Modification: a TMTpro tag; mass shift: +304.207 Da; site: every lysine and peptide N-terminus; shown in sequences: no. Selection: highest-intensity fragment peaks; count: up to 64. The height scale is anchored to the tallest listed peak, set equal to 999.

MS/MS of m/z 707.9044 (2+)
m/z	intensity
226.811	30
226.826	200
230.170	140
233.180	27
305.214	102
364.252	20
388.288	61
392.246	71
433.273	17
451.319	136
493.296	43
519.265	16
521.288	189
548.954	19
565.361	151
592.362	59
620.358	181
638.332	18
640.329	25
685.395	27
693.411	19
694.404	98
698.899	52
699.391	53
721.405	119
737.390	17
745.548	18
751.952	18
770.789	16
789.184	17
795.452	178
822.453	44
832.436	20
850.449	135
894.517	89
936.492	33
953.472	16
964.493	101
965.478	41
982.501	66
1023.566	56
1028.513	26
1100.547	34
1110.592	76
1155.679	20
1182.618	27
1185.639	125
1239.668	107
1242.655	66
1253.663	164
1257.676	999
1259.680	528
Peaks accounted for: 521.288 (b(2)), 620.358 (b(3)), 795.452 (y(4)), 565.361 (y(2)), 451.319 (y(1)), 850.449 (b(5)), 721.405 (b(4)), 305.214 (cleaved tag), 964.493 (b(6)), 694.404 (y(3)), 894.517 (y(5)), 392.246 (b(1)), 592.362 (a(3)), 1023.566 (y(6)), 699.391 (p-17^2), 698.899 (p-18^2), 822.453 (a(5)), 493.296 (a(2)), 936.492 (a(6)), 364.252 (a(1)), 832.436 (b(5)-18), 693.411 (a(4))
Putative IDs:
- SQ[Deamidated]VTENK | 0.99
PTMs: deamidation on Q2
Formula: C48[13C]14H105N11[15N]4O21
Monoisotopic mass: 1413.7961 Da
Error: -1.3 ppm
Share of listed intensity explained: 40%
Backbone bonds with an ion: 6 of 6
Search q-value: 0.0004
Precursor neutral mass: 1413.794 Da
Order not fixed by the main ion series: none

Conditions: Cleaved with trypsin. Spectrometer: Orbitrap Fusion Lumos.